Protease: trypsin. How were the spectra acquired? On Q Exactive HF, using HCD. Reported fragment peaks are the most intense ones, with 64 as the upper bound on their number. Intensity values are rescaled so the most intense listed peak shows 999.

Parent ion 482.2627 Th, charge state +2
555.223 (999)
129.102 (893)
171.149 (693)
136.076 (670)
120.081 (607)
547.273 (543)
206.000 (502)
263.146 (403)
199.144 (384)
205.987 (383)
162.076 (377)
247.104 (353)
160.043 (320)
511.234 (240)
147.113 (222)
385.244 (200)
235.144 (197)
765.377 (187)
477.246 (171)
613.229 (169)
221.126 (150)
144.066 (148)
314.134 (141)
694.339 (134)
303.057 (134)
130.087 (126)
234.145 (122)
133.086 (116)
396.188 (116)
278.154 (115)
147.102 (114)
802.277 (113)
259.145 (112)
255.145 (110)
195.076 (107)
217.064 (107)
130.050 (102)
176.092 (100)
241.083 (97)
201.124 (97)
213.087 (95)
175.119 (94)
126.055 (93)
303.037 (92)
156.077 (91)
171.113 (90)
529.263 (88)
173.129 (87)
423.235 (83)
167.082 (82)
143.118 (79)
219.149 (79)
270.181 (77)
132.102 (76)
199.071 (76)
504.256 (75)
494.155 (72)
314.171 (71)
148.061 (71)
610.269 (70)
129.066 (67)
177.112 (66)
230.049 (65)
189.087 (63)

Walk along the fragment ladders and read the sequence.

The precursor, m/z 482.2627 with charge state 2+, has neutral mass 962.511 Da.

y series from the C-terminal end, starting value H2O + H+ (19.018):
y1 147.113: +128.095 = K
y2 234.145: +87.032 = S
y(n) 547.273: +313.128 = an unresolved gap
y(n) 694.339: +147.066 = F
y(n) 765.377: +71.038 = A
From the last y ion to the intact peptide (MH+): 198.14 = possibly V + V

b series, N-terminal residue first, counted from a proton (1.007):
b2 199.144: +198.137 = possibly V + V
b3 270.181: +71.037 = A

Reading, N- to C-terminus: <gap 198.137>AF<gap 313.128>SK (unresolved stretches are given as masses).

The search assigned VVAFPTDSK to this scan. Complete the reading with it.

- VV: calculated 198.137, observed 198.137
- PTD: calculated 313.127, observed 313.128
Whole peptide: calculated 962.507 Da, measured 962.511.

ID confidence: secure, 99%
Assigned peaks: 147.113 y1, 234.145 y2, 547.273 y5, 694.339 y6, 765.377 y7, 199.144 b2, 270.181 b3, 129.102 y1-H2O, 130.087 y1-NH3, 529.263 y5-H2O, 171.149 a2, 314.134 internal-PTD, 120.081 imm. F